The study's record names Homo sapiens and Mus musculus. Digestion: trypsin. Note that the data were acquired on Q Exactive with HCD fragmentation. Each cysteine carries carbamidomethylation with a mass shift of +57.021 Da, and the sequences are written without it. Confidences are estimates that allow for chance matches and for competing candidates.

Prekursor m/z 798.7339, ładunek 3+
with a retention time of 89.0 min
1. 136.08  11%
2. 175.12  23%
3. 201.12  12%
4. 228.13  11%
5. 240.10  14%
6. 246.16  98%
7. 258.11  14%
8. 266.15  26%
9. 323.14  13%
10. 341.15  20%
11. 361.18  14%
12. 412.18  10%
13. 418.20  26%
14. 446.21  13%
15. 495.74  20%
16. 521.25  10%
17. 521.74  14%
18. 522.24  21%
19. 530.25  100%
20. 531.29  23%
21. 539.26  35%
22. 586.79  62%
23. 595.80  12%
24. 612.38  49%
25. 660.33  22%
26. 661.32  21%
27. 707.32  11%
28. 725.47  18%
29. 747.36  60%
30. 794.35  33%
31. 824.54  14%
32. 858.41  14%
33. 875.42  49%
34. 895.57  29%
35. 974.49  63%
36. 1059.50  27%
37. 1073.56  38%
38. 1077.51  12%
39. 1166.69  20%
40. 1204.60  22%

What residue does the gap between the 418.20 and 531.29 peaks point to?
Here the gap is 113.09, a match for leucine or isoleucine (L/I) with its residue mass of 113.08.

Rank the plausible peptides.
{"NGNHVANSPVSIMVVQSEIGDAR": 0.99}

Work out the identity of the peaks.
y1+ = 175.12; internal-SI = 201.12; internal-VQ = 228.13; y2+ = 246.16; y5++ = 266.15; y3+ = 361.18; y4+ = 418.20; b9++ = 446.21; b10++ = 495.74; b5+ = 522.24; b11-H2O++ = 530.25; y5+ = 531.29; b11++ = 539.26; b12-H2O++ = 586.79; b12++ = 595.80; y6+ = 660.33; b13++ = 661.32; b7+ = 707.32; y7+ = 747.36; b8+ = 794.35; y8+ = 875.42; y9+ = 974.49; b11-H2O+ = 1059.50; y10+ = 1073.56; b11+ = 1077.51; y11+ = 1204.60

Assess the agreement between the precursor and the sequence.
From the calculated m/z, 798.7325, an error of +1.7 ppm follows.